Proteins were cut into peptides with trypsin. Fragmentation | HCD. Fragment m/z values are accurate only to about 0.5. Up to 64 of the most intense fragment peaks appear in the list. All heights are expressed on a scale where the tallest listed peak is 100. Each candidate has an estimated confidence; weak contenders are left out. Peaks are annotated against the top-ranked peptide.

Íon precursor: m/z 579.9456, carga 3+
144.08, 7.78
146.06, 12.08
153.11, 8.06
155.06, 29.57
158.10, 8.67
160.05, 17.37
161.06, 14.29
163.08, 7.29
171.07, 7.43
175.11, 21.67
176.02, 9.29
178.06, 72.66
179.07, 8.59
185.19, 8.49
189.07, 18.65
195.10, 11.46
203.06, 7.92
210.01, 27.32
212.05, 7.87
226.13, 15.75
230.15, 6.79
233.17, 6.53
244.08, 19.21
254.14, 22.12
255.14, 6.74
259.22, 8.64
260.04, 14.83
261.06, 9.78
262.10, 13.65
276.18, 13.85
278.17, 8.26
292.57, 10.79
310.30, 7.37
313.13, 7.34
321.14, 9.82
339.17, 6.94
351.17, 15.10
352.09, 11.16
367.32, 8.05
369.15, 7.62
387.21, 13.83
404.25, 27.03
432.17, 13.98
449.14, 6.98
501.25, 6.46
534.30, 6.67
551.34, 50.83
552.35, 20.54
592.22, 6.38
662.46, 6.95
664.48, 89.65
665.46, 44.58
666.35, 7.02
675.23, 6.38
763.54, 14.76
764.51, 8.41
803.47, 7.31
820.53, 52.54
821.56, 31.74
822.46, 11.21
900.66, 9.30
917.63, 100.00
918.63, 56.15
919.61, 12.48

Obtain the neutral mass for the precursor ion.
Taking the proton mass 1.00728 off the m/z and then multiplying by 3 gives 1736.815 Da.

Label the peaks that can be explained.
175.11  y1
404.25  y3
551.34  y4
664.48  y5
763.54  y6
820.53  y7
917.63  y8
189.07  b2
432.17  b4
592.22  b5
158.10  y1-NH3
259.22  y2-NH3
387.21  y3-NH3
534.30  y4-NH3
171.07  b2-H2O
675.23  b6-H2O
276.18  y2 or a3
552.35  y4 isotope
665.46  y5 isotope
764.51  y6 isotope
821.56  y7 isotope
918.63  y8 isotope

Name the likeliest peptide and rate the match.
TSDQC(+57.02)TQPGVIFQTR (confidence 99%)

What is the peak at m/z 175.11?
Peak at m/z 175.11, assigned y1: the last residue (R), charge 1+.

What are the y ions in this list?
y1, y3, y4, y5, y6, y7 and y8.

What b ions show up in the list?
b2, b4 and b5.